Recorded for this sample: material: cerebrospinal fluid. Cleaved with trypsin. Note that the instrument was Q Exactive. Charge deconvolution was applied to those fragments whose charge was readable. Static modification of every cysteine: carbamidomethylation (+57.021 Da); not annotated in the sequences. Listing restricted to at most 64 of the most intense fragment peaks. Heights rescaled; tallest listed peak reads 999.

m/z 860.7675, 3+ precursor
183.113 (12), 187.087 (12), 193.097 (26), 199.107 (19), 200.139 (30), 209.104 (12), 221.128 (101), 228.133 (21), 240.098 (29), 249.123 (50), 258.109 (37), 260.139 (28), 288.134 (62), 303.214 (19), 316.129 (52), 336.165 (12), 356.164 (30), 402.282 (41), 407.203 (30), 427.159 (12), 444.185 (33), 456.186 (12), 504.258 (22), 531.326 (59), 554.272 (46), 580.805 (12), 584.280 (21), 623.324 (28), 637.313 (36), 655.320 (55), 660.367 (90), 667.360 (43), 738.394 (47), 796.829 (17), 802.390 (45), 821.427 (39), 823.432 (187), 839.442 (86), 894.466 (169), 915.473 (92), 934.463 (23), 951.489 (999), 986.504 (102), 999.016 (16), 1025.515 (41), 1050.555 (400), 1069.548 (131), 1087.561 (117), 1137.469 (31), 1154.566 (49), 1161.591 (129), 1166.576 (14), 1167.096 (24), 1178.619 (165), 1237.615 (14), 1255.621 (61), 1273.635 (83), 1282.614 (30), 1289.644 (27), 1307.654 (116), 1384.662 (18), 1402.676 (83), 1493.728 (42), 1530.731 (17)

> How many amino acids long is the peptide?
The peptide is 22 residues long.

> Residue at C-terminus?
Arginine (R).

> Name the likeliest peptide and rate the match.
FTPTHAFLATWEQVGAYEEVKR
Posterior probability: 99%
Alternatives: n/a

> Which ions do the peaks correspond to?
199.107: internal TP
200.139: internal QV-CO
209.104: internal HA
221.128: a2
228.133: internal QV
240.098: internal EQ-H2O
249.123: b2
258.109: internal EQ
260.139: internal TW-CO
288.134: internal TW
303.214: y2
316.129: internal WE
336.165: internal PTH
402.282: y3
407.203: internal PTHA
444.185: internal WEQ
531.326: y4
554.272: internal PTHAF
580.805: y10-H2O^2
584.280: b5
637.313: b11^2
655.320: b6
660.367: y5
667.360: internal PTHAFL
802.390: b7
823.432: y6
894.466: y7
915.473: b8
934.463: y8-NH3
951.489: y8
986.504: b9
999.016: y17^2
1050.555: y9
1069.548: b10-H2O
1087.561: b10
1161.591: y10-NH3
1166.576: y20^2
1178.619: y10
1255.621: b11-H2O
1273.635: b11
1289.644: y11-H2O
1307.654: y11
1384.662: b12-H2O
1402.676: b12
1493.728: y12
1530.731: b13

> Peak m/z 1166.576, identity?
The peak at m/z 1166.576 comes from y20^2, that is, the last 20 residues (PTHAFLATWEQVGAYEEVKR), charge 2+.

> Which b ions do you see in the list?
b2, b5, b6, b7, b8, b9, b10, b11, b12 and b13.